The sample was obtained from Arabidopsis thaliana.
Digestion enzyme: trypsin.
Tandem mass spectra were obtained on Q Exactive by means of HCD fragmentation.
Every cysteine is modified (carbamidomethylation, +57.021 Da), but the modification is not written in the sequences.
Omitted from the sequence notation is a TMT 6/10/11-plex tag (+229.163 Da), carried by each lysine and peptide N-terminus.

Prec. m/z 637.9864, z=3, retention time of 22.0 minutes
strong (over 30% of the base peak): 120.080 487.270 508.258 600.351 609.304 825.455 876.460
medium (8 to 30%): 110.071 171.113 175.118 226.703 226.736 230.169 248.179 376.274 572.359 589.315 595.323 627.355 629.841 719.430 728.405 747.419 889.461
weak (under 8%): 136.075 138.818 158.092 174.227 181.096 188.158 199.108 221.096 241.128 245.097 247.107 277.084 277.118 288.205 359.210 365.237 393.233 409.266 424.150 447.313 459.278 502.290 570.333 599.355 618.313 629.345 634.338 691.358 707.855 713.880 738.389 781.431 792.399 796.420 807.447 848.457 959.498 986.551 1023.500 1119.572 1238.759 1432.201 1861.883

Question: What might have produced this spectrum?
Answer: {"EQIFEM[Oxidation]PTGGAAIM[Oxidation]R": "firm, 99%"}

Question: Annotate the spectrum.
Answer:
- 600.351: b3+
- 120.080: immonium F
- 487.270: b2+
- 825.455: y9-CH4SO+
- 876.460: b5+
- 747.419: b4+
- 230.169: tag ion
- 627.355: y7-CH4SO+
- 175.118: y1+
- 572.359: a3+
- 728.405: y8-CH4SO+
- 889.461: y9+
- 719.430: a4+
- 792.399: y8+
- 691.358: y7+
- 359.210: b1+
- 959.498: b6-CH4SO+
- 570.333: y6-CH4SO+
- 1023.500: b6+
- 424.150: internal-FEM[Oxidation]
- 848.457: a5+
- 459.278: a2+
- 634.338: y6+
- 158.092: y1-NH3+

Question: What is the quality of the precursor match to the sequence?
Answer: Theory gives m/z 637.9884; the error is then -3.1 ppm.

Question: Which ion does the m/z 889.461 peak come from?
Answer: Peak m/z 889.461 -> y9+: the last 9 residues (PTGGAAIMR), charge 1+.